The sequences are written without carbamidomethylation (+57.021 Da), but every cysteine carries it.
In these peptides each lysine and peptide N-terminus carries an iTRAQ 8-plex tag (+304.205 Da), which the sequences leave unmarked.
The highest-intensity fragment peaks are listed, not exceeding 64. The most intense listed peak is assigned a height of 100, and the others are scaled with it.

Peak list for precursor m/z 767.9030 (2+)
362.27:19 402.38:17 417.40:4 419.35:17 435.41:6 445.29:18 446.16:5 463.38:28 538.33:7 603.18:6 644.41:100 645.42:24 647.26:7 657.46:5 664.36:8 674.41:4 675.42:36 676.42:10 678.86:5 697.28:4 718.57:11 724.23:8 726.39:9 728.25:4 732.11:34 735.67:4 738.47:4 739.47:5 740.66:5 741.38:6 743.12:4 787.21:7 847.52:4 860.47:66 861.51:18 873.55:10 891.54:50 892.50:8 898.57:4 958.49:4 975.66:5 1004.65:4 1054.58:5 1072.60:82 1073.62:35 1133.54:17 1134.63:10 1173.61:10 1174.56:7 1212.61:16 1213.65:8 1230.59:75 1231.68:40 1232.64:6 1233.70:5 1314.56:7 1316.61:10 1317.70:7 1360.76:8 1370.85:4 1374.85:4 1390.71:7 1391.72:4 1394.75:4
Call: GTPDTDLEVQR - 99%
Elemental formula: C57[13C]7H107N18[15N]O24
Precursor mass error: -1.8 ppm
Share of listed intensity explained: 64%
Precursor neutral mass: 1533.791 Da
Stretches of unproven order: T5-D6
Assigned peaks:
b(1)	362.27
y(3)	402.38
a(2)	435.41
b(2)-H2O	445.29
b(2)-H2O 13C	446.16
b(2)	463.38
y(5)	644.41
y(5) 13C	645.42
b(4)-H2O	657.46
b(4)	675.42
b(4) 13C	676.42
y(6)-H2O	741.38
y(7)	860.47
y(7) 13C	861.51
b(6)-H2O	873.55
b(6)	891.54
b(6) 13C	892.50
y(8)-NH3	958.49
y(8)	975.66
b(7)	1004.65
y(9)-H2O	1054.58
y(9)	1072.60
y(9) 13C	1073.62
b(8)	1133.54
b(8) 13C	1134.63
y(10)	1173.61
y(10) 13C	1174.56
b(9)	1232.64
b(9) 13C	1233.70
b(10)	1360.76

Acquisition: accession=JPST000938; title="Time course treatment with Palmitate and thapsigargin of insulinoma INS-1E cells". The sample originates from Rattus rattus. Conditions of this sample: material: INS-1E insulinoma cells; strain: INS-1E. Digestion was done with trypsin. The measurements used LTQ Orbitrap Velos as the mass spectrometer and CID for fragmentation. Fragment m/z values are accurate only to about 0.5.